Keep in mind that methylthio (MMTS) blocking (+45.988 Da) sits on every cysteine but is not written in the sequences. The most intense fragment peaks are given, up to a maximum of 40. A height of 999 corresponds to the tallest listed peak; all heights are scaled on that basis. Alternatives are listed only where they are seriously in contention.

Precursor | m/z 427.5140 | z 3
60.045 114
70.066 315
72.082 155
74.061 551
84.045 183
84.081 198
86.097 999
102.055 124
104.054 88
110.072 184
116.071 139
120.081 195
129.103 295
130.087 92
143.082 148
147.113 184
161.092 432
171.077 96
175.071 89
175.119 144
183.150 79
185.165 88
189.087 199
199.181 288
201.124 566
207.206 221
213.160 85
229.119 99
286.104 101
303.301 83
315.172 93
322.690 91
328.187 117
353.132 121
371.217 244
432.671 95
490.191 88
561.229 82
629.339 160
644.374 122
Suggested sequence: TSDLSSEAHCGK, almost certain, 99%
Modifications: only the fixed ones | Chemical formula: C49H81N15O21S2 | Precursor error: +2.2 ppm | Explained intensity: 63% | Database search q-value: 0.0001 | Order not fixed by the main ion series: T1-S2, D3-L4, S5-E7, C10-G11
Fragment assignments: 86.097 [imm L/I], 201.124 [LS internal], 74.061 [y1²⁺], 161.092 [a2], 129.103 [y1-H2O], 189.087 [b2], 84.081 [imm K-NH3], 147.113 [y1], 110.072 [imm H], 84.045 [imm E-H2O], 102.055 [imm E], 353.132 [y3], 60.045 [imm S], 286.104 [b3-H2O], 229.119 [DL internal], 171.077 [b2-H2O], 432.671 [y8²⁺], 130.087 [y1-NH3], 175.071 [SS internal], 490.191 [y4], 561.229 [y5]

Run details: In terms of species, the sample is from Mus musculus. Recorded for this sample: strain: TSGFP trophoblast stem cell line; material: trophoblast stem cells; genotype: Tbl1x-3xFlag overexpression; treatment: PD0325901; dose: 3 µM; extract: anti-FLAG co-immunoprecipitation of nuclear extract, on-bead digest; method: Q Exactive HF. Proteolytic enzyme: trypsin. Fragment ions were generated by HCD.